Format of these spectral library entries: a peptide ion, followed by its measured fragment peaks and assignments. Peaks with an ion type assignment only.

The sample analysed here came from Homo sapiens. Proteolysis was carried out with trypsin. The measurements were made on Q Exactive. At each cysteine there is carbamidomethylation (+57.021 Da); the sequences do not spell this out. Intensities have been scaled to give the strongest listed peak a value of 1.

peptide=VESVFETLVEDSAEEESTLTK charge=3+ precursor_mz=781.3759
129.102 | 0.01 y1-H2O
147.112 | 0.01 y1
201.124 | 0.05 a2
215.139 | 0.02 internal-TL
229.117 | 0.08 b2
241.082 | 0.02 internal-EE-H2O
248.160 | 0.03 y2
259.092 | 0.02 internal-EE
277.117 | 0.03 internal-FE
298.139 | 0.09 b3-H2O
316.151 | 0.03 b3
361.247 | 0.05 y3
378.166 | 0.03 internal-FET
397.206 | 0.03 b4-H2O
462.293 | 0.12 y4
549.324 | 0.20 y5
678.365 | 0.42 y6
691.333 | 0.07 b6
774.368 | 0.25 b7-H2O
807.406 | 0.42 y7
887.452 | 0.13 b8-H2O
905.467 | 0.11 b8
918.427 | 0.13 y8-H2O
936.447 | 1.00 y8
1007.489 | 0.38 y9
1094.515 | 0.52 y10
1209.546 | 0.74 y11
1338.584 | 0.58 y12
Assignment confidence: 99%